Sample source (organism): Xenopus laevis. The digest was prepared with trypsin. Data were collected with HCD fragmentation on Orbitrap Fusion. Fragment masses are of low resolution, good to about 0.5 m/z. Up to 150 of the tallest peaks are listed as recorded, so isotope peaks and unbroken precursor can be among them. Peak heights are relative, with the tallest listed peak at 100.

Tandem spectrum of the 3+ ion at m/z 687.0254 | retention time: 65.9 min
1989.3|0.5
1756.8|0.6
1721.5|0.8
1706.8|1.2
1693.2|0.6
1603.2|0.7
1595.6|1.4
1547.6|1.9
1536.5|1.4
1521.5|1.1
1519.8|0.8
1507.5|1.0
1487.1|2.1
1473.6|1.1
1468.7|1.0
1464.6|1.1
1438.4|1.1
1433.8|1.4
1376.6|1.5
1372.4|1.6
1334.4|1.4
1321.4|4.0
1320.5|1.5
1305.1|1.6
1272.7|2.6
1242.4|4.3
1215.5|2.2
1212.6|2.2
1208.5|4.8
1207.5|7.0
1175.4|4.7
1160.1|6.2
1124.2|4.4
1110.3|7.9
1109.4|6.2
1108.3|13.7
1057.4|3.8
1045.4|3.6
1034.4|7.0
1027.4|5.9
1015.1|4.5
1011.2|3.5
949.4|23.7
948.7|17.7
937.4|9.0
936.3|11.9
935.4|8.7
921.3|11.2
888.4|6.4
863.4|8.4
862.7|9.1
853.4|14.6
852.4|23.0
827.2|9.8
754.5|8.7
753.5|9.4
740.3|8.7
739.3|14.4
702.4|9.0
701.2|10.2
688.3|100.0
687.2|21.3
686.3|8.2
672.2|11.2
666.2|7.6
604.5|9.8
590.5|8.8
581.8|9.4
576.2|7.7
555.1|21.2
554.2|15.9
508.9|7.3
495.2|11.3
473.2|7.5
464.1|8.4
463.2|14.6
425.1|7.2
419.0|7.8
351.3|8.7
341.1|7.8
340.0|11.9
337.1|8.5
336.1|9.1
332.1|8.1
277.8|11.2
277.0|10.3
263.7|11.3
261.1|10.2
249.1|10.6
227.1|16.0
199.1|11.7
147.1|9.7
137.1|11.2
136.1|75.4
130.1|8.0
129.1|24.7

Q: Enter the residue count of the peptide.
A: 18 residues in total.

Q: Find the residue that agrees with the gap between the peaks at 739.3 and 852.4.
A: Between the peaks lies a gap of 113.1, matching leucine or isoleucine (L/I), for which the residue mass is 113.1.

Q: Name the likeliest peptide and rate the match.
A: YGDAFIRGNNVLYISTQK - 99%

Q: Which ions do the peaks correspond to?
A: y1 = 147.1, y4 = 463.2, y5 = 576.2, y6 = 739.3, y7 = 852.4, y10^2 = 590.5, y13^2 = 753.5, y14^2 = 827.2, y15^2 = 862.7, y17^2 = 948.7, b3 = 336.1, b5 = 554.2, b5^2 = 277.8, b10 = 1108.3, b10^2 = 555.1, b11 = 1207.5, b11^2 = 604.5, b12 = 1320.5, y1-H2O = 129.1, b8-NH3 = 863.4, y10-NH3^2 or y10-H2O^2 = 581.8, immonium Y = 136.1, y6 M+1 = 740.3, y7 M+1 = 853.4, b10 M+1 = 1109.4, b11 M+1 = 1208.5

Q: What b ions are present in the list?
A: b3, b5, b10, b11 and b12.

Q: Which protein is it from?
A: U6 snRNA-associated Sm-like protein LSm6 (lsm6.L, A0A974DT88), residues 60 to 77.

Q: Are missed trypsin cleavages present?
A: The missed-cleavage count is 1, with no cut after R7.